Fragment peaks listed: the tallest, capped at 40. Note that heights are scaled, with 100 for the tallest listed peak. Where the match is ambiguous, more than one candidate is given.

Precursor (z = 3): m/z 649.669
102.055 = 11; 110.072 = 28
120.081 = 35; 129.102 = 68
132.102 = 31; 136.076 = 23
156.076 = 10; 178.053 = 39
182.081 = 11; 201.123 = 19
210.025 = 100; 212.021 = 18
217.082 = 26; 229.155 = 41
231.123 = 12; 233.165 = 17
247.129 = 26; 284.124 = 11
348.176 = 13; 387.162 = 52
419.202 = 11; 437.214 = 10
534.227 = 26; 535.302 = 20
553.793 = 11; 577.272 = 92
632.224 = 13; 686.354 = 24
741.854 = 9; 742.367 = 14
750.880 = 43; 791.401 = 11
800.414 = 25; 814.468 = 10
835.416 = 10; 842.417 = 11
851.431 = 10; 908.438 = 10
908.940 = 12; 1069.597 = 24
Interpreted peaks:
- y1 +L, 132.10
- y2 +D, 247.13
- y3 +T, 348.18
- b2^2+ +KK, 129.10
- b12^2+, 686.35
- b13^2+ +E, 750.88
- b14^2+ +V, 800.41
- b13-NH3^2+, 742.37
- b15-NH3^2+, 842.42
- imm E, 102.06
Candidate sequences: {"KKEKATQPETTEEVTDL": "fairly confident, 90%"}
Formula: C82H139N21O33
Calculated monoisotopic mass: 1945.9844 Da
Share of listed intensity explained: 27%
Cleavages seen: 6 of 16
Protein match: Shootin-1 (SHTN1, A0MZ66)
Measured neutral mass: 1945.985 Da
Peptide ends: one end was not made by the enzyme

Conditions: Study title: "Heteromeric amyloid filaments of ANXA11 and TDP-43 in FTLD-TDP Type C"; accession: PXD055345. The sample was taken from Homo sapiens. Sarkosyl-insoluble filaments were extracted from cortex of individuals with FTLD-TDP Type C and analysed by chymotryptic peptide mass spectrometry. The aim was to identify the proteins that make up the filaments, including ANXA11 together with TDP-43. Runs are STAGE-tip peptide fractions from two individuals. Conditions of this sample: material: prefrontal cortex, sarkosyl-insoluble filament extract; clinical group: FTLD-TDP type C; extract: sarkosyl-insoluble, chymotrypsin digest; fraction: 1. Enzymatic digestion was performed using chymotrypsin. Setup: Q Exactive Plus, HCD.